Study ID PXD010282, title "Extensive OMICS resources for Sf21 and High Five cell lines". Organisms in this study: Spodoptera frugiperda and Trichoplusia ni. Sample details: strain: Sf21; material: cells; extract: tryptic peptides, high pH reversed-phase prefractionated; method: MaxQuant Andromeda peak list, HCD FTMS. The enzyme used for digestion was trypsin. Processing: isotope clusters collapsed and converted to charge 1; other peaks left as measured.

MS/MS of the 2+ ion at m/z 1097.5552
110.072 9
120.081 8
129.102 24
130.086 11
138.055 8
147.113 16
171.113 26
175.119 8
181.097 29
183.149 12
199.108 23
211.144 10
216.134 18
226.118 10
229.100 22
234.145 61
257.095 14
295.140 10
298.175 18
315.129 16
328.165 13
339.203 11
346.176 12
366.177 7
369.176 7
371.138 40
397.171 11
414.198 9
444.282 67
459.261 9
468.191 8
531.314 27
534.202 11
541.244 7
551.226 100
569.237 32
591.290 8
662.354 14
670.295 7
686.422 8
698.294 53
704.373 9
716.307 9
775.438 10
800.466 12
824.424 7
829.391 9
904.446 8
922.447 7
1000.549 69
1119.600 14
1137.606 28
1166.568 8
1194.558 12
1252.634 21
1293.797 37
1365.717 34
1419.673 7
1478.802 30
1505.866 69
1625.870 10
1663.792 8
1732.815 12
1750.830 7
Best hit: C(+39.99)INPTFILDHPQIMSPLSK (fair)
Identified fragments: {"H immonium": 110.072, "F immonium": 120.081, "y1-18": 129.102, "y1-17": 130.086, "y1": 147.113, "int(PT-28)": 171.113, "int(PT-18)": 181.097, "int(PL-28)": 183.149, "int(PT)": 199.108, "int(PL)": 211.144, "y2-18": 216.134, "int(PQ)": 226.118, "a2": 229.100, "y2": 234.145, "b2": 257.095, "int(SPL)": 298.175, "int(PTF-18)": 328.165, "int(PQI)": 339.203, "int(PTF)": 346.176, "int(LDH)": 366.177, "b3": 371.138, "y4": 444.282, "int(PTFI)": 459.261, "b4": 468.191, "y5": 531.314, "a5": 541.244, "b5-18": 551.226, "b5": 569.237, "y6": 662.354, "b6-18": 698.294, "b6": 716.307, "y7": 775.438, "b7": 829.391, "y9": 1000.549, "y10-18": 1119.600, "y10": 1137.606, "a10": 1166.568, "b10": 1194.558, "y11": 1252.634, "y12": 1365.717, "b12": 1419.673, "y13": 1478.802, "y14": 1625.870, "b14": 1663.792, "b15-18": 1732.815, "b15": 1750.830}